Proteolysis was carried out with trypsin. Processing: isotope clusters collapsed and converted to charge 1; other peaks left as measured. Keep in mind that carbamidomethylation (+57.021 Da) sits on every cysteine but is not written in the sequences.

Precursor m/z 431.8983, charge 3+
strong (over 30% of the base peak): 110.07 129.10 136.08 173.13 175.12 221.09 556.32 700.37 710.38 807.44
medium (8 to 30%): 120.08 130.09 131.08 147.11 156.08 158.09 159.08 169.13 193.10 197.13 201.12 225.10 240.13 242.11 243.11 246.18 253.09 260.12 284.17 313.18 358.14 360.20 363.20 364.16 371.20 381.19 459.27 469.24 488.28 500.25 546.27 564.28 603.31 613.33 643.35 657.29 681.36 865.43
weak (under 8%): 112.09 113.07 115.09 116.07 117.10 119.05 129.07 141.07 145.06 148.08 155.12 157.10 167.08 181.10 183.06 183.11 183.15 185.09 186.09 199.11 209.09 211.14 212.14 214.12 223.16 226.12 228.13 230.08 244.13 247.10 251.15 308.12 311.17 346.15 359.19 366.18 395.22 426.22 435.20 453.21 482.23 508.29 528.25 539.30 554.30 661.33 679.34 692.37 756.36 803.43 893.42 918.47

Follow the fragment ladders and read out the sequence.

The precursor at m/z 431.8983, charge 3+, has a neutral mass of 1292.673 Da.

y series (read from the C-terminus; start 19.018, water plus a proton):
y1 147.11: +128.09 = K
y2 284.17: +137.06 = H
y3 371.20: +87.03 = S
y4 500.25: +129.05 = E
y5 613.33: +113.08 = L/I
y6 710.38: +97.05 = P
y7 807.44: +97.06 = P
MH+ minus the last y ion: 486.24 = an open gap

b ions in order from the N-terminus, measured from a proton (1.007):
b2 159.08: +158.07 = possibly A + S, or G + T
b3 260.12: +101.04 = T
b4 359.19: +99.07 = V
b? 681.36: +322.17 = an open gap

Given the precursor mass, the b ion at 359.19 and the y ion at 807.44 break bonds that are 128.06 apart: Q

Reading, N- to C-terminus: {158.07}TVQPPLESHK (unresolved stretches are given as masses). Mass does not tell L from I, so L stands for either.

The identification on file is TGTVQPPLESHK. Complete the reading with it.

TG weighs 158.069, for the gap of 158.07.
Calculated mass 1292.672 Da; observed 1292.673 Da.

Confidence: 99%
Peaks accounted for:
147.11 → y1
284.17 → y2
371.20 → y3
500.25 → y4
613.33 → y5
710.38 → y6
807.44 → y7
159.08 → b2
260.12 → b3
359.19 → b4
681.36 → b7
129.10 → y1-H2O
130.09 → y1-NH3
482.23 → y4-H2O
692.37 → y6-H2O
395.22 → y7-H2O++
918.47 → y8-NH3
141.07 → b2-H2O
242.11 → b3-H2O
469.24 → b5-H2O
131.08 → a2
426.22 → parent-NH3+++
564.28 → PLESH internal
661.33 → PPLESH internal
110.07 → immonium H